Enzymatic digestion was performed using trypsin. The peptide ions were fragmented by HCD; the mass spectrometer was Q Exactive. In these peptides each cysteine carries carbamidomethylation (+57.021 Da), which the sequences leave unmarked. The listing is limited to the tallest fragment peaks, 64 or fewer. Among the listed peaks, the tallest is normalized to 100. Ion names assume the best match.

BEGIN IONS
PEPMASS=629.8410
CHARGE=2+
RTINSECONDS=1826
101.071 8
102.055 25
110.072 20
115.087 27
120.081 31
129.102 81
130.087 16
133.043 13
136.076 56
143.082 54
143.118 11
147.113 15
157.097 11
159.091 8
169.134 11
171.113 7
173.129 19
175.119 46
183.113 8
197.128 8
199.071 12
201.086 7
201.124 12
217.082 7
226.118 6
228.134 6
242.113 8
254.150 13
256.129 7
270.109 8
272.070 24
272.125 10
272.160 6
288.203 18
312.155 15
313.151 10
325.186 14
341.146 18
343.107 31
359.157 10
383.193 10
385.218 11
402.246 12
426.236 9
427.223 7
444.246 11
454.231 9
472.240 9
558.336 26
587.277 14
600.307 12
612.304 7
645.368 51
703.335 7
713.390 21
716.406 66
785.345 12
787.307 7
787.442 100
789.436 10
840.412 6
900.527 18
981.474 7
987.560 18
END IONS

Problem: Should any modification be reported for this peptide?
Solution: No reportable modification.

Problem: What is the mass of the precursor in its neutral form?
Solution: 1257.667 Da = 2 × (m/z − 1.00728).

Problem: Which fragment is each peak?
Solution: Imm-E (102.06), a2 (115.09), int. GV-CO (129.10), b2 (143.08), int. GV (157.10), int. SL-CO (173.13), y1 (175.12), int. SL-H2O (183.11), int. ES-H2O (199.07), int. AE (201.09), int. SL (201.12), int. ES (217.08), int. NI (228.13), int. SLA-H2O (254.15), b3 (272.13), int. SLA (272.16), y2 (288.20), b4-H2O (341.15), b4 (359.16), y3-NH3 (385.22), y3 (402.25), a5 (444.25), b5-H2O (454.23), b5 (472.24), y5 (558.34), y6 (645.37), y7 (716.41), y8 (787.44), y9 (900.53), y10 (987.56)

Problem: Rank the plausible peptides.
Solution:
* AAESLAASGVNIR (prob. 99%)

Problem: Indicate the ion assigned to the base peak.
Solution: m/z 787.442 corresponds to y8, i.e. the last 8 residues (AASGVNIR), charge 1+.

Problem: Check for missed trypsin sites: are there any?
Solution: None present.

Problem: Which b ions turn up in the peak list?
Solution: b2, b3, b4 and b5.

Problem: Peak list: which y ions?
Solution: y1, y2, y3, y5, y6, y7, y8, y9 and y10.